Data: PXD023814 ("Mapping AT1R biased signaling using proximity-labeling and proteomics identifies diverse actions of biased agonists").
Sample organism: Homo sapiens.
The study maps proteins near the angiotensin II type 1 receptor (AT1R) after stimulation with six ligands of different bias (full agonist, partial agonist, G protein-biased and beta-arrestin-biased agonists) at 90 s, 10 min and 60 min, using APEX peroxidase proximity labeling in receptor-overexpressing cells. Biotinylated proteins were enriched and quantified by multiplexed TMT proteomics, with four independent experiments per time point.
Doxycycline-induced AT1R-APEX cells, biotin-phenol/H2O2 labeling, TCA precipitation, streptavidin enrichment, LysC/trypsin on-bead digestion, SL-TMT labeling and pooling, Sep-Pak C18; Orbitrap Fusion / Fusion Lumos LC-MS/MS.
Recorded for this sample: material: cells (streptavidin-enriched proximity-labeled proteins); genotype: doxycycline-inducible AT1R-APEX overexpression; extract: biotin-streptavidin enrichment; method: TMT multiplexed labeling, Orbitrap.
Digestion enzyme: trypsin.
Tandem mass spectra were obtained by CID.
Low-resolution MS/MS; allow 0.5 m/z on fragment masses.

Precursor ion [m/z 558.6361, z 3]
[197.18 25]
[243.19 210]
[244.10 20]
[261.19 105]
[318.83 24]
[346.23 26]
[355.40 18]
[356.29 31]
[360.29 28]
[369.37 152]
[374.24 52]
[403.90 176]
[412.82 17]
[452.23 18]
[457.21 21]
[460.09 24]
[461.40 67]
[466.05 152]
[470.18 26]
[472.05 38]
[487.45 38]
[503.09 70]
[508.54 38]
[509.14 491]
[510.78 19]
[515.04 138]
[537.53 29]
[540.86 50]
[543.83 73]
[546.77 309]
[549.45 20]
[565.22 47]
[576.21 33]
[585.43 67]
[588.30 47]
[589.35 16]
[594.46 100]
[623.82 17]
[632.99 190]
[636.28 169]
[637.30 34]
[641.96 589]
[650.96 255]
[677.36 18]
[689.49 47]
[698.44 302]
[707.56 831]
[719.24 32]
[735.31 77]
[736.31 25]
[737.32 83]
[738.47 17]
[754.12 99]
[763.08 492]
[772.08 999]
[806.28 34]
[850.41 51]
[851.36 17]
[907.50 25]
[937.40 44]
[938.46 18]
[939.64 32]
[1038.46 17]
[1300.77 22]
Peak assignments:
  261.19 y2
  487.45 y4
  588.30 y5
  735.31 y6
  850.41 y7
  937.40 y8
  1038.46 y9
  565.22 b3
  636.28 b4
  737.32 b5
  369.37 b5²⁺
  543.83 b8²⁺
  594.46 b9²⁺
  1300.77 b10
  650.96 b10²⁺
  707.56 b11²⁺
  772.08 b12²⁺
  243.19 y2-H2O
  356.29 y3-H2O
  719.24 b5-H2O
  806.28 b6-H2O
  403.90 b6-H2O²⁺
  461.40 b7-H2O²⁺
  585.43 b9-H2O²⁺
  641.96 b10-H2O²⁺
  698.44 b11-H2O²⁺
  763.08 b12-H2O²⁺
  589.35 y5 isotope
  637.30 b4 isotope
  736.31 y6 isotope
  738.47 b5 isotope
  851.36 y7 isotope
  938.46 y8 isotope
Possible peptides:
1) [TMT6plex]-ATYATSDFTLLEL	0.90
Modifications: a TMT 6/10/11-plex tag on the N-terminus
Monoisotopic mass: 1672.8763 Da
Precursor error: +6.1 ppm
Bond coverage: 10 of 12
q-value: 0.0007
Protein's organism: Achromobacter lyticus
Precursor neutral mass: 1672.886 Da
Cleavage: one end was not made by the enzyme